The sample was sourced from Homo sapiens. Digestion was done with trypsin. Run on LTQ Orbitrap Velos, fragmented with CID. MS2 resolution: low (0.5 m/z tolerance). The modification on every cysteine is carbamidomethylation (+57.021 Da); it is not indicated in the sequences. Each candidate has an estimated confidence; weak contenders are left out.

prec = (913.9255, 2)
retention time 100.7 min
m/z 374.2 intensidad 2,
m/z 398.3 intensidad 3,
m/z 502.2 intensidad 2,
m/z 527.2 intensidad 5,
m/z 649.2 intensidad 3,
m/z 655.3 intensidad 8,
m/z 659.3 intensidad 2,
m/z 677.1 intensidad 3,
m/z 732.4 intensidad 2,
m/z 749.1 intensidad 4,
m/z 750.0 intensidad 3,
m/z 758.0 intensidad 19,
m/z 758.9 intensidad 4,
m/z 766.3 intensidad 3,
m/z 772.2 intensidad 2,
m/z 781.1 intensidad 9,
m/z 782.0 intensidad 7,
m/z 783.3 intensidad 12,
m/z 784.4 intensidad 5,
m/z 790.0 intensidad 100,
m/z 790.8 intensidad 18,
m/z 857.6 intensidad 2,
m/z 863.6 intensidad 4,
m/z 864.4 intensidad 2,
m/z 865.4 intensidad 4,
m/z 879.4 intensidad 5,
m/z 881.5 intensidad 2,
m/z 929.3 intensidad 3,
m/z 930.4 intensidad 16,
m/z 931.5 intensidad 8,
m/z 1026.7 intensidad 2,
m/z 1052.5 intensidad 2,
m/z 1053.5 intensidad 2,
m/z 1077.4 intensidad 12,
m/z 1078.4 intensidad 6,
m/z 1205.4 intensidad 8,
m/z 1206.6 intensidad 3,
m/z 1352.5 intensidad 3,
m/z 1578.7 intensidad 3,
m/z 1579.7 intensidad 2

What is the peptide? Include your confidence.
TFPEM(ox)QFFQQENVR(+10)
Match confidence: 0.99
Not ruled out: none

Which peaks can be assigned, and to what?
398.3 → y3
527.2 → y4
655.3 → y5
783.3 → y6
930.4 → y7
1077.4 → y8
1205.4 → y9
1352.5 → y10
1578.7 → y12
790.0 → y12++
863.6 → y13++
766.3 → y6-NH3
879.4 → b7-H2O
781.1 → y12-H2O++ or y12-NH3++
784.4 → y6 13C
931.5 → y7 13C
1078.4 → y8 13C
1206.6 → y9 13C
1579.7 → y12 13C

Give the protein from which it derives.
TBC1 domain family member 5 (TBC1D5, Q92609), residues 170 to 183.

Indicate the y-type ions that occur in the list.
y3, y4, y5, y6, y7, y8, y9, y10, y12 and y13.